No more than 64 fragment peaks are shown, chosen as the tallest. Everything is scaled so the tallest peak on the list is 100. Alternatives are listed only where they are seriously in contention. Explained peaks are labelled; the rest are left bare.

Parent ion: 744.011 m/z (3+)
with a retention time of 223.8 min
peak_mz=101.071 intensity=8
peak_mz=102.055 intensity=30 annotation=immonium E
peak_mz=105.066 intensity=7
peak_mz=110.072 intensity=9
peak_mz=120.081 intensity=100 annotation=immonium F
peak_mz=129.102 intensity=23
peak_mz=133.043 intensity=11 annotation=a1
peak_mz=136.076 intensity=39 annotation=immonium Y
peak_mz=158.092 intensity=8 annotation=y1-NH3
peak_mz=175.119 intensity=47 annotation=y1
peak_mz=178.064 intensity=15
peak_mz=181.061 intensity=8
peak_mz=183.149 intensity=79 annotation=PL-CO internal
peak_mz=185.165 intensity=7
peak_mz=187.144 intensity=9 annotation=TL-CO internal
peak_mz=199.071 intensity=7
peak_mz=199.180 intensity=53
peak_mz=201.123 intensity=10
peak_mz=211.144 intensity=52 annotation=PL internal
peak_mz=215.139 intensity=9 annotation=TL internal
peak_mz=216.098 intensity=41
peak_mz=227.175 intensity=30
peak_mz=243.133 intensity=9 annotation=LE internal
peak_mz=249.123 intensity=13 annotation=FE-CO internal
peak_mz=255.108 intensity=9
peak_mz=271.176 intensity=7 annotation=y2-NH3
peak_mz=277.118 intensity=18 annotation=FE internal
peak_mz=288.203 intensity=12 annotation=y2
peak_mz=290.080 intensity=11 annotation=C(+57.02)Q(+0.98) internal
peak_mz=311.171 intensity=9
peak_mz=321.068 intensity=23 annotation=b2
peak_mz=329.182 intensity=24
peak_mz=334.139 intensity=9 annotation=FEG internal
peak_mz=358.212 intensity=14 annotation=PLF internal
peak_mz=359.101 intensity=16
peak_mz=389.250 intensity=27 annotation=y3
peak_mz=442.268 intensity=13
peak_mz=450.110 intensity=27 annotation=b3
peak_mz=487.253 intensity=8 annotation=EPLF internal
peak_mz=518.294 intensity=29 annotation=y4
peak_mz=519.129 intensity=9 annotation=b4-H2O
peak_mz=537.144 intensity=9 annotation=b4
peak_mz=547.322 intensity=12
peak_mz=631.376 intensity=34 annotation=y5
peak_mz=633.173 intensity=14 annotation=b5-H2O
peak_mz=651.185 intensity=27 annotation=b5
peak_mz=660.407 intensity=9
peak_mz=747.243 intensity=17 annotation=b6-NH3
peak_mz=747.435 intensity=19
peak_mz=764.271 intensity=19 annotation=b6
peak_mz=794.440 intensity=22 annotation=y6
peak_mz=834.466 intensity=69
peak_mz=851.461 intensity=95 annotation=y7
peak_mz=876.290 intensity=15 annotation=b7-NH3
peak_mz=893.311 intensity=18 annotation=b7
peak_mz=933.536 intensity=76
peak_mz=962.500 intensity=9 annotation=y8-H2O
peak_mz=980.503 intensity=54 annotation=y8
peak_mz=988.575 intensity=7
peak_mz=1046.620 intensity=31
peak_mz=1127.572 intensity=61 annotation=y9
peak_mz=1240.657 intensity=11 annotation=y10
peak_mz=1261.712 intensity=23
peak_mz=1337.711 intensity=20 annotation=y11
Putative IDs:
- C(+57.02)C(+57.02)Q(+0.98)SNLEPLFEGYIETLR (prob. 99%)
PTMs: carbamidomethylation on C1, carbamidomethylation on C2 and deamidation on Q3
Calculated monoisotopic mass: 2229.0082 Da
Bonds covered: 16 of 17
Measured neutral mass: 2229.011 Da
Residues whose order the peaks leave open: none

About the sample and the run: The analysed material came from Homo sapiens. Sample details: material: primary fibroblasts; treatment: untreated control; extract: cytoplasmic fraction; method: LC-MS/MS data-dependent, Q Exactive, label-free. Ion dissociation was performed by HCD.